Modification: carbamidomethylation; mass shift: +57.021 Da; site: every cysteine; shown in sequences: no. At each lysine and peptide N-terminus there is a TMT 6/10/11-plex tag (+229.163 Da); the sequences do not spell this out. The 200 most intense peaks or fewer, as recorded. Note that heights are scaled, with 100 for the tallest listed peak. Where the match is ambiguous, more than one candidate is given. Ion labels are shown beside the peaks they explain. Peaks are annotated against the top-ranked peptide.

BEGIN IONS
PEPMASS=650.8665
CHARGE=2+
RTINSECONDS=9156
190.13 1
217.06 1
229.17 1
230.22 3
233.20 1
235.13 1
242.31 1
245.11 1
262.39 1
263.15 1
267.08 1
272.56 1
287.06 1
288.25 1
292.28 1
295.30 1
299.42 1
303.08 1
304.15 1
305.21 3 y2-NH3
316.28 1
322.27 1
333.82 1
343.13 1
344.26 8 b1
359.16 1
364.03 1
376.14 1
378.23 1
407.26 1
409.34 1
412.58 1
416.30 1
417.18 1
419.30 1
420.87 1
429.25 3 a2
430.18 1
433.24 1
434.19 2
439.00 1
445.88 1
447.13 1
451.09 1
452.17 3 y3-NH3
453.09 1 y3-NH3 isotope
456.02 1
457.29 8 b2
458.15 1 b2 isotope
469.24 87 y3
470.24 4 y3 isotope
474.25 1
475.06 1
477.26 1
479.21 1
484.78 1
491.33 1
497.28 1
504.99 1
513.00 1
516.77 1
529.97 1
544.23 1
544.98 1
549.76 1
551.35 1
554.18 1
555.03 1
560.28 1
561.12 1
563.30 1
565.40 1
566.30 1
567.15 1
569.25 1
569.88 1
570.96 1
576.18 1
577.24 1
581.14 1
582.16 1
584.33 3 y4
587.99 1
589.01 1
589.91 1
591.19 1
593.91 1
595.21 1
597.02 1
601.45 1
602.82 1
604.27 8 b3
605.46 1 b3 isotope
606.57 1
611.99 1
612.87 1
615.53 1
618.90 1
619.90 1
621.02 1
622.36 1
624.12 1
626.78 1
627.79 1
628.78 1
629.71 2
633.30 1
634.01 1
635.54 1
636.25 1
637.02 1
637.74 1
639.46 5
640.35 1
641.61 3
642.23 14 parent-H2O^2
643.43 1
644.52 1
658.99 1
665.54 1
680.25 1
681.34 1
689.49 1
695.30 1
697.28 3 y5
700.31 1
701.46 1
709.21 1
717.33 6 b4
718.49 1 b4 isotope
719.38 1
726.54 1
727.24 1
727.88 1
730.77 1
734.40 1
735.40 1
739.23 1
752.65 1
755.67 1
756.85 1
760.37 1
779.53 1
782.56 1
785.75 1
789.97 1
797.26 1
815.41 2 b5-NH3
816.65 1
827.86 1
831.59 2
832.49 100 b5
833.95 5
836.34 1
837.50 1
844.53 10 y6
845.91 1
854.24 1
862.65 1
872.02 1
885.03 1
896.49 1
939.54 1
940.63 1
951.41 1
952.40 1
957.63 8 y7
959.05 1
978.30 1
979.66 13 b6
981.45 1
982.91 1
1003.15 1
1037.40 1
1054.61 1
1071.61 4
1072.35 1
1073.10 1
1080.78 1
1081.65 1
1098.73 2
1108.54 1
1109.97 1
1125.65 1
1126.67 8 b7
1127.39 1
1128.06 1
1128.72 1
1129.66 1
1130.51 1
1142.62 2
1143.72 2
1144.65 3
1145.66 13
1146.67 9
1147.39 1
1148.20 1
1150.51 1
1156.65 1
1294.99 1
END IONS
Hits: {"NLFLDFFR": "99%"}
Elemental formula: C61[13C]4H94N13[15N]O14 | Theoretical neutral mass: 1299.7178 Da | Error: +0.5 ppm | Share of listed intensity explained: 70% | Bond coverage: 7 of 7 | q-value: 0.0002 | Protein: Ribosome production factor 2 homolog (PAPYR_3251, A0ABQ8UQP0) | Position in protein: 172-179 | Species: Paratrimastix pyriformis

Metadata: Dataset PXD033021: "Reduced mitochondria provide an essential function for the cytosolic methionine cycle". The origin of the sample is Paratrimastix pyriformis. Conditions of this sample: material: cells; tmt channels: differential centrifugation subcellular fractions (LOPIT). Protease for the digest: trypsin. Run on Orbitrap Fusion, fragmented with CID. MS2 resolution: low (0.5 m/z tolerance).